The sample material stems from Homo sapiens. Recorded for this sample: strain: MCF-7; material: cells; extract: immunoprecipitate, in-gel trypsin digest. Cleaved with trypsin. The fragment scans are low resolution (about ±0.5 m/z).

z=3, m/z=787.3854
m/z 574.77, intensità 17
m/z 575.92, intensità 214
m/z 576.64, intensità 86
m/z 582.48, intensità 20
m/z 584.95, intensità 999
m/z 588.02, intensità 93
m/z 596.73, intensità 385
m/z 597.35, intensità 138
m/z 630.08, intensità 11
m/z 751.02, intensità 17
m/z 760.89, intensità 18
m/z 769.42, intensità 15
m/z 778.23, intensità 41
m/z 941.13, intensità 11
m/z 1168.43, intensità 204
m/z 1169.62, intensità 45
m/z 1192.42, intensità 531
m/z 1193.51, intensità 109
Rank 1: RYIAC[+57.0215]VYLESNADTTSQGRR
ID confidence: uncertain
Annotation:
m/z 574.77, intensità 17 "n/a"
m/z 575.92, intensità 214 "b9-H2O++"
m/z 576.64, intensità 86 "n/a"
m/z 582.48, intensità 20 "n/a"
m/z 584.95, intensità 999 "b9++"
m/z 588.02, intensità 93 "y11-H2O++"
m/z 596.73, intensità 385 "y11++"
m/z 597.35, intensità 138 "n/a"
m/z 630.08, intensità 11 "n/a"
m/z 751.02, intensità 17 "n/a"
m/z 760.89, intensità 18 "n/a"
m/z 769.42, intensità 15 "n/a"
m/z 778.23, intensità 41 "b13++"
m/z 941.13, intensità 11 "n/a"
m/z 1168.43, intensità 204 "b9+"
m/z 1169.62, intensità 45 "b9+ iso1"
m/z 1192.42, intensità 531 "y11+"
m/z 1193.51, intensità 109 "y11+ iso1"